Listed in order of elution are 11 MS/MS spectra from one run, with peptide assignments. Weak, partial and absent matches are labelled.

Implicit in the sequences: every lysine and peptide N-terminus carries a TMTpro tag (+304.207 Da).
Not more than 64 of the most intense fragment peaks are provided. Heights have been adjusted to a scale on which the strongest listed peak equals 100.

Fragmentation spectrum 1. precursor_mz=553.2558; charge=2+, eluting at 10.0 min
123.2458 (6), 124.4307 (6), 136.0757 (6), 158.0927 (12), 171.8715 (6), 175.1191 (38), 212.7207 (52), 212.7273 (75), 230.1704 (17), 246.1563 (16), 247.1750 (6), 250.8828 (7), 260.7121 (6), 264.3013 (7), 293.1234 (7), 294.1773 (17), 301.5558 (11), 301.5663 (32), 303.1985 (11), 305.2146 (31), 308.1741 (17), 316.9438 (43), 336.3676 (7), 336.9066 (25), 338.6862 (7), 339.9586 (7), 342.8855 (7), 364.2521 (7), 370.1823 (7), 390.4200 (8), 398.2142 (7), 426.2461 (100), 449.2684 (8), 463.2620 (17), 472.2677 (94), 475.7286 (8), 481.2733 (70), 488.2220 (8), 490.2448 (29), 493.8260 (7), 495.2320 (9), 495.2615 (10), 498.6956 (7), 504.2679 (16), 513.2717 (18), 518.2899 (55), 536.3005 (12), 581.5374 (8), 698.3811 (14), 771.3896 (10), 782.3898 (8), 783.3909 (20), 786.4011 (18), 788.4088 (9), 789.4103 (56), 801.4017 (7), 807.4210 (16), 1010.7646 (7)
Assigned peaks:
ion	m/z
y4-CH4SO	426.2461
b3-H3PO4	518.2899
y1	175.1191
intact tag	305.2146
y4	490.2448
prec-H3PO4++	504.2679
y2	246.1563
y1-NH3	158.0927
b2	449.2684
a1	364.2521
Proposed peptides:
  SGS[+79.9663]PM[+15.9949]AR: 0.70

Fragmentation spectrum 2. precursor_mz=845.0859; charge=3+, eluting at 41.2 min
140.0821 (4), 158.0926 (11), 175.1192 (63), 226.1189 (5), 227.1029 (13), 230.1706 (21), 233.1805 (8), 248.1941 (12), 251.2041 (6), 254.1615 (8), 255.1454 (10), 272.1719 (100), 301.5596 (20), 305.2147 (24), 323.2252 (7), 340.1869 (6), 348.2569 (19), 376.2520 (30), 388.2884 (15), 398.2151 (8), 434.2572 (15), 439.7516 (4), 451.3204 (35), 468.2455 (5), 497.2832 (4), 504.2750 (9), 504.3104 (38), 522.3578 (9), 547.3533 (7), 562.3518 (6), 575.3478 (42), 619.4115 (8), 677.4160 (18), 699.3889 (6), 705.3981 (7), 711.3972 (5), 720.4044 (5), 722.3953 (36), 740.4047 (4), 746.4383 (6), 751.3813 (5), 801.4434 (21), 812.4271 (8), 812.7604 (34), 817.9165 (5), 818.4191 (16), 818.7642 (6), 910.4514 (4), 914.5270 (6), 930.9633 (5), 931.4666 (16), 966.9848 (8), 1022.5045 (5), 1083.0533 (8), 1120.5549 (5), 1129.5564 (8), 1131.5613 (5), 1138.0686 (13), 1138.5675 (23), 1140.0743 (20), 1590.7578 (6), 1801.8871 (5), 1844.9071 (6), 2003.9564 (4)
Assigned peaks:
ion	m/z
y2	272.1719
y1	175.1192
b3	575.3478
b2	504.3104
y8-H3PO4	722.3953
b1	376.2520
intact tag	305.2147
b5	801.4434
a1	348.2569
int(PE)	227.1029
y1-NH3	158.0926
y2-NH3	255.1454
y10-H3PO4++	504.2750
y4-H3PO4	398.2151
prec-H3PO4+++	812.4271
y2-H2O	254.1615
a3	547.3533
int(PEL)	340.1869
b6	914.5270
y15-H3PO4++	817.9165
y17-H3PO4++	930.9633
int(PELQ)	468.2455
int(PGA)	226.1189
y9-H3PO4++	439.7516
y5-H3PO4	497.2832
Proposed peptides:
  AQAPELQQEEERPGAVGS[+79.9663]PR: 0.99
Formula: C97[13C]7H171N30[15N]2O39P
Taxon: Mus musculus

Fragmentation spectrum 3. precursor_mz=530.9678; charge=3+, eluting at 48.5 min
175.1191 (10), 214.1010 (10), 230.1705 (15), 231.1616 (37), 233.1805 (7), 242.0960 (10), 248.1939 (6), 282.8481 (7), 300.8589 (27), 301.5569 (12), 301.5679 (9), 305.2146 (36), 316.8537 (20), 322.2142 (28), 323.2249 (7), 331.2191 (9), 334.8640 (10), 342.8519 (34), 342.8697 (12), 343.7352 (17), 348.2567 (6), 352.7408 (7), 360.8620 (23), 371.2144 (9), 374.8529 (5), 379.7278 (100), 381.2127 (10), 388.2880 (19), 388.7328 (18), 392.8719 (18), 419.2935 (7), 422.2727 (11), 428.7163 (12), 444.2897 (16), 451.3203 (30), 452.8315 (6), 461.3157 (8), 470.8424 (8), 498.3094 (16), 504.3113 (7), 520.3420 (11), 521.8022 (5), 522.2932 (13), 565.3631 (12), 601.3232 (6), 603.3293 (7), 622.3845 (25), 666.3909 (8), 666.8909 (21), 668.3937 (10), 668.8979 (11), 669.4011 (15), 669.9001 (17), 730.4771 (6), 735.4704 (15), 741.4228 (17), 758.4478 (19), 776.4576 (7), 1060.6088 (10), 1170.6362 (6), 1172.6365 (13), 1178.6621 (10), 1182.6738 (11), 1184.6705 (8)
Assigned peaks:
ion	m/z
b4-H3PO4++	379.7278
b1++	231.1616
intact tag	305.2146
y1	451.3203
b3-H3PO4++	322.2142
y3	622.3845
b4-H3PO4	758.4478
prec-H3PO4+++	498.3094
y4	735.4704
y2	565.3631
b4++	428.7163
b1	461.3157
b7-H3PO4++	521.8022
Proposed peptides:
  RIS[+79.9663]DLGNK: 0.95
Formula: C53[13C]14H118N15[15N]4O22P
Taxon: Mus musculus

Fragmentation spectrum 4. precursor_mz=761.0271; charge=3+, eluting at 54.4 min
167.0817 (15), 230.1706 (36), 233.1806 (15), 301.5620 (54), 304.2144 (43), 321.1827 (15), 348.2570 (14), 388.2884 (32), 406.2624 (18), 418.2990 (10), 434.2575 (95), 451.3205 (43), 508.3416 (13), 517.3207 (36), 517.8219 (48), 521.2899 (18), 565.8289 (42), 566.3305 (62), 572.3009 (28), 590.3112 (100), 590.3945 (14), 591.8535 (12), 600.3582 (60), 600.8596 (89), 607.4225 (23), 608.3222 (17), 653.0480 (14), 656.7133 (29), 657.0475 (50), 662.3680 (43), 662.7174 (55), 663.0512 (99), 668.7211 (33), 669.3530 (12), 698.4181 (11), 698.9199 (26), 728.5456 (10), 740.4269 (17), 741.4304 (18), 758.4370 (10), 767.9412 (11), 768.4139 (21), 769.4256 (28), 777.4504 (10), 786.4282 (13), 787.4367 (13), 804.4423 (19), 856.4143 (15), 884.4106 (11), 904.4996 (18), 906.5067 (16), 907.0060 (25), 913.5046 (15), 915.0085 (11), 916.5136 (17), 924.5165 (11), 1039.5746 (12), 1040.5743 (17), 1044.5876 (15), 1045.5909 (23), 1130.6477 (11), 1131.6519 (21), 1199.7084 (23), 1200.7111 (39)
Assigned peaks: -
Proposed peptides: no confident match

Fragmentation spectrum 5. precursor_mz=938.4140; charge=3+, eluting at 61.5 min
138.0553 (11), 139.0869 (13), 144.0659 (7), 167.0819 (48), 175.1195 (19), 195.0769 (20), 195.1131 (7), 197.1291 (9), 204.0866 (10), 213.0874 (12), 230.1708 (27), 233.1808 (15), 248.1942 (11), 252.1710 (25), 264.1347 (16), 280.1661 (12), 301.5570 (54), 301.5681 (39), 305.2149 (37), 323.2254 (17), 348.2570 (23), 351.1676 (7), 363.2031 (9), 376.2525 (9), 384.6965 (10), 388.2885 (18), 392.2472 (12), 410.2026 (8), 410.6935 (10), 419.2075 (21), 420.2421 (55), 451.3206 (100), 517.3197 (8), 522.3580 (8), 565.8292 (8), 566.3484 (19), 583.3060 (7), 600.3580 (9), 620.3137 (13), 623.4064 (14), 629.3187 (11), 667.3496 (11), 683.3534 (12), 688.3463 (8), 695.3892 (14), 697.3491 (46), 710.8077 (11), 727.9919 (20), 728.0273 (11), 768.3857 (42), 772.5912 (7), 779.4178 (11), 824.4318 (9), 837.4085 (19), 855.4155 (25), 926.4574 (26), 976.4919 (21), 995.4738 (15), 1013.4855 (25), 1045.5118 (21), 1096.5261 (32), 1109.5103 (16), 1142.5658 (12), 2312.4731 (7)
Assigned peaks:
ion	m/z
y1	451.3206
b1	420.2421
b3	697.3491
b4	768.3857
intact tag	305.2149
b8-H2O	1096.5261
b6	926.4574
b5	855.4155
b7	1013.4855
b5-H2O	837.4085
y2	566.3484
b7-H2O	995.4738
y3	695.3892
a1	392.2472
y4	824.4318
b2	583.3060
Proposed peptides:
  DYNASASTIS[+79.9663]PPSS[+79.9663]M[+15.9949]EEDK: 0.35
  DYNASASTIS[+79.9663]PPS[+79.9663]SM[+15.9949]EEDK: 0.30
  DYNASAST[+79.9663]IS[+79.9663]PPSSM[+15.9949]EEDK: 0.20
These differ only in where the modification sits.
Taxon: Mus musculus

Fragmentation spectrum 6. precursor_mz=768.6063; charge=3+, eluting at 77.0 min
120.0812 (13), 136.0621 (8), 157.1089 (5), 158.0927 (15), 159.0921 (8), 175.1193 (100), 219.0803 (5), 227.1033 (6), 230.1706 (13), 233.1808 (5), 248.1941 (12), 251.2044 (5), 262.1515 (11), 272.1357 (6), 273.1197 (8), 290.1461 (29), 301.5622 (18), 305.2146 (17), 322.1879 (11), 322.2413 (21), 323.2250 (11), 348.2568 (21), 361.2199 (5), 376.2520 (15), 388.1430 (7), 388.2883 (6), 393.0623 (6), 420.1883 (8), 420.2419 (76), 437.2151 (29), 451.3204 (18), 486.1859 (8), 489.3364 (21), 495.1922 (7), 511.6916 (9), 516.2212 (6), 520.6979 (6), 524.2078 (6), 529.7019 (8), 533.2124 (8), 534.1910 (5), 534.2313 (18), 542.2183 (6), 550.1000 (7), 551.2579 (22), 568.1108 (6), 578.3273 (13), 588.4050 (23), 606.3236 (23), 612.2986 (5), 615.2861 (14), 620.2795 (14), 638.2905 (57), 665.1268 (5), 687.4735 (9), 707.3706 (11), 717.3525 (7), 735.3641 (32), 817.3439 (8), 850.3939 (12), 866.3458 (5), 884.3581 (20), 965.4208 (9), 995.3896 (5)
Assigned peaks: -
Proposed peptides: unknown

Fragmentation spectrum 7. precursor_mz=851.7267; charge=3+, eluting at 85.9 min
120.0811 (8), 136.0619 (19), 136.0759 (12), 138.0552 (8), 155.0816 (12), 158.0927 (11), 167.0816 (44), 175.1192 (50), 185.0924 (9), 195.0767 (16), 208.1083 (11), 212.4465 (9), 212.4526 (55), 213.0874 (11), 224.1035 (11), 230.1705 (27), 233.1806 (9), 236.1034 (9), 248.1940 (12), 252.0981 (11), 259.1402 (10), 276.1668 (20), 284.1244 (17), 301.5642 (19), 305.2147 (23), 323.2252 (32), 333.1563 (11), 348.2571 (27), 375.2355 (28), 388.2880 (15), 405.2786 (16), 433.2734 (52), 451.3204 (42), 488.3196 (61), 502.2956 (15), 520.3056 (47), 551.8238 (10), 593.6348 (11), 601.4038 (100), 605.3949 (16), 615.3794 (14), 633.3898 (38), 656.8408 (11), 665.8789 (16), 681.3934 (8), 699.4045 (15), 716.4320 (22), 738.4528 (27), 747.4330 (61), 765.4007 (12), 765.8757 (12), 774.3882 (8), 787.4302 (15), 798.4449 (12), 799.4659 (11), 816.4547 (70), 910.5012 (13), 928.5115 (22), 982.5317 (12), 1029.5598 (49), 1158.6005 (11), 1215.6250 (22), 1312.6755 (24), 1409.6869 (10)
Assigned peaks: -
Proposed peptides: unidentified

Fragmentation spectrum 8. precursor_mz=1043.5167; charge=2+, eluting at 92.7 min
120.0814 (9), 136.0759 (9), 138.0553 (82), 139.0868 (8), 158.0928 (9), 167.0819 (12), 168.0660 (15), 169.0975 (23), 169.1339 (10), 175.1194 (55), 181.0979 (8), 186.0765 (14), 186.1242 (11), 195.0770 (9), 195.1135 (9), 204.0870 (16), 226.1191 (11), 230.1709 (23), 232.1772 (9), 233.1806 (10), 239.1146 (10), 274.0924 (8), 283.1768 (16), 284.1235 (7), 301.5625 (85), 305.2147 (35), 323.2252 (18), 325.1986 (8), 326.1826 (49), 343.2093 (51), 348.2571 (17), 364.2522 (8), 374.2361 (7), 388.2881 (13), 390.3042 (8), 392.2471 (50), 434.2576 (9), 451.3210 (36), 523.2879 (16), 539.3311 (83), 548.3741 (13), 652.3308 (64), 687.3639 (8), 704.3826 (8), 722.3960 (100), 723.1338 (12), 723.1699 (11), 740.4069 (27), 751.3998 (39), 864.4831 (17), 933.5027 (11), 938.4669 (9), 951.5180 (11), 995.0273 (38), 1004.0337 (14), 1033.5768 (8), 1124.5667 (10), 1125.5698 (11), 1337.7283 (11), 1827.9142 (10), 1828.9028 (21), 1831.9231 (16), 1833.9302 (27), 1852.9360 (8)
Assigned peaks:
ion	m/z
y8-H3PO4	722.3960
y5	539.3311
b3	652.3308
y1	175.1194
y3	343.2093
b1	392.2471
y3-NH3	326.1826
b4	751.3998
intact tag	305.2147
int(PA)	169.0975
b5	864.4831
b2	523.2879
b6-H2O	933.5027
y12-H3PO4 isotope	1125.5698
b6	951.5180
y12-H3PO4	1124.5667
y1-NH3	158.0928
y10-H3PO4	938.4669
a1	364.2522
y3-H2O	325.1986
Proposed peptides:
  SMEVLSVTDGGS[+79.9663]PVPAR: 0.50
  SMEVLSVT[+79.9663]DGGSPVPAR: 0.45
These differ only in where the modification sits.
Taxon: Mus musculus

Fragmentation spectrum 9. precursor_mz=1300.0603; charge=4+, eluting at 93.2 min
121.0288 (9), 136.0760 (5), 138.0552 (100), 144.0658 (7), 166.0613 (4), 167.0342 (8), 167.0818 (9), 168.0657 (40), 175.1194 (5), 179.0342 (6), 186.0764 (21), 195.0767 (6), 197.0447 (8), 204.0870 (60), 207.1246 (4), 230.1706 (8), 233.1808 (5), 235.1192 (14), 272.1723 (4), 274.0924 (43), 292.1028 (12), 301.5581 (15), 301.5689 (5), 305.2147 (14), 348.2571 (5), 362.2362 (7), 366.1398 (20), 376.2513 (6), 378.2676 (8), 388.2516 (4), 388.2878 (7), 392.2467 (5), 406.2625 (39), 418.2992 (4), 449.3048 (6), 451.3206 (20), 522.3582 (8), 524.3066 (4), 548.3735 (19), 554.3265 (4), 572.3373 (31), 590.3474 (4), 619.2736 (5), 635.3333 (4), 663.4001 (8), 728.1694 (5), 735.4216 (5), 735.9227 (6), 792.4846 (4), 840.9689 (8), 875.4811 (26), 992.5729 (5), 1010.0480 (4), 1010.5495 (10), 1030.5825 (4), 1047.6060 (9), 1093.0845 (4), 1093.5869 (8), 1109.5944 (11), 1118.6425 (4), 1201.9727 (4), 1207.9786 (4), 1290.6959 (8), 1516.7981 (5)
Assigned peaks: -
Proposed peptides: no reliable match

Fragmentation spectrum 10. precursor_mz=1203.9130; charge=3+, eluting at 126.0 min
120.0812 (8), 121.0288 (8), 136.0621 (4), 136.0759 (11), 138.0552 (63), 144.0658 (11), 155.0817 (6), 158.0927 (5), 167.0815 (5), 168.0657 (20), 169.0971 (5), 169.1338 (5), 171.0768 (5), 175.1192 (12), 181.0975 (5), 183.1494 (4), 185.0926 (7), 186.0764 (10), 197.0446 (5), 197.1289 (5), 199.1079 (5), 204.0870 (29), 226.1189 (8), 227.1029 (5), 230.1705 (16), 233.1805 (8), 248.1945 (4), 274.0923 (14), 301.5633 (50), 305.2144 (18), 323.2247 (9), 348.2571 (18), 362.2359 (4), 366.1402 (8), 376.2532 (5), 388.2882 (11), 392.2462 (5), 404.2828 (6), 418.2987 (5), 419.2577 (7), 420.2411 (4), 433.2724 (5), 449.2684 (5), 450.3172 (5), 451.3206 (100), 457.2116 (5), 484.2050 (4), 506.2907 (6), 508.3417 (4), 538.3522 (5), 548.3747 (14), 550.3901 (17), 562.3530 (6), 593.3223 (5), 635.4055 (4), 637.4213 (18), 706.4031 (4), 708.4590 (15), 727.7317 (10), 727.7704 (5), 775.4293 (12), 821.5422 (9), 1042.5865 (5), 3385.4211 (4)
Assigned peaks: -
Proposed peptides: unknown

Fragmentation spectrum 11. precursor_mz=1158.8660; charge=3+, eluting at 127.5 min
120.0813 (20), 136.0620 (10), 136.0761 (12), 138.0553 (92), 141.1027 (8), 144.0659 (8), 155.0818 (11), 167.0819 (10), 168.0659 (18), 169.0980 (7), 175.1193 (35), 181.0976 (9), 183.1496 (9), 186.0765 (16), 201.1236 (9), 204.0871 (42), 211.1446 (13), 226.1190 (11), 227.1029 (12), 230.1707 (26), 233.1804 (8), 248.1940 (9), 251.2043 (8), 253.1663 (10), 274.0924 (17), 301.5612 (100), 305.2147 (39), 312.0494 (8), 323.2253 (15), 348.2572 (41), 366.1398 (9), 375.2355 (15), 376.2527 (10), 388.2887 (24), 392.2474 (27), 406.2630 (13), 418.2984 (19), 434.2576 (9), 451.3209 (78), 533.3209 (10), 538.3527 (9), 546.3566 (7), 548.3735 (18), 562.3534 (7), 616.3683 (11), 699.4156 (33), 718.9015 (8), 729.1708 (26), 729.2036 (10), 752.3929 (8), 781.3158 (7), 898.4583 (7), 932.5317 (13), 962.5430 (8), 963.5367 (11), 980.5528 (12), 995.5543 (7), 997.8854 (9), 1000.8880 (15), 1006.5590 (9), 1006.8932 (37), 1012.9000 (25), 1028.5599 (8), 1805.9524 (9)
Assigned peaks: -
Proposed peptides: unknown

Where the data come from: The sample derives from Mus musculus. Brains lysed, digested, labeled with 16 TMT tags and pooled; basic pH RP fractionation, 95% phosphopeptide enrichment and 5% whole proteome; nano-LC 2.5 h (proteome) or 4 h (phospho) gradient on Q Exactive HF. Recorded for this sample: material: brain. Enzymatic digestion was performed using trypsin. The mass spectrometer used was Q Exactive HF, with HCD as the fragmentation method.